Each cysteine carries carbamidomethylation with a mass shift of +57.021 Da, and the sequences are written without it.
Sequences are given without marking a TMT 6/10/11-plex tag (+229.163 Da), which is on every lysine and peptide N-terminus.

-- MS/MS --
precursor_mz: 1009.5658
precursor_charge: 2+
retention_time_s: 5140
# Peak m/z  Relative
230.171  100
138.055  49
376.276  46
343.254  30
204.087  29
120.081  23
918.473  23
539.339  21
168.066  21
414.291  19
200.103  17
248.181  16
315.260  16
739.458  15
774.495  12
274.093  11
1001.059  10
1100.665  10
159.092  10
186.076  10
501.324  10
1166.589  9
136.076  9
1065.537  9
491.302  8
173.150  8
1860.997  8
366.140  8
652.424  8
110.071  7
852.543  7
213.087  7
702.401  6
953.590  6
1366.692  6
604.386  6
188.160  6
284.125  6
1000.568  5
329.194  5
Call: LASSNTDFTLSLYK (prob. 0.99)
Theoretical neutral mass: 2017.1138 Da | Mass error: +1.6 ppm | Bond coverage: 11 of 13 | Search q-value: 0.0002
Annotation: Imm-F = 120.08 | Imm-Y = 136.08 | whole tag = 230.17 | a1 = 315.26 | b1 = 343.25 | y1 = 376.28 | b2 = 414.29 | b3 = 501.32 | y2 = 539.34 | y3 = 652.42 | b5 = 702.40 | y4 = 739.46 | y5 = 852.54 | b7 = 918.47 | y6 = 953.59 | p-H2O++ = 1000.57 | p-NH3++ = 1001.06 | b8 = 1065.54 | y7 = 1100.67 | b9 = 1166.59

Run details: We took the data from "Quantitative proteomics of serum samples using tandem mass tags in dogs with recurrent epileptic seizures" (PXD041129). Taxon: Canis lupus. Serum proteomes of dogs were compared across four groups: healthy controls, idiopathic epilepsy with antiepileptic medication, idiopathic epilepsy without medication, and structural epilepsy. Samples were labeled with TMT six-plex and pooled with an internal standard. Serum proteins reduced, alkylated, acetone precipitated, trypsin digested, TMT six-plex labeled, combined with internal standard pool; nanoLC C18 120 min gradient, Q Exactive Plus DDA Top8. Experimental condition: material: serum. Proteolysis was carried out with trypsin.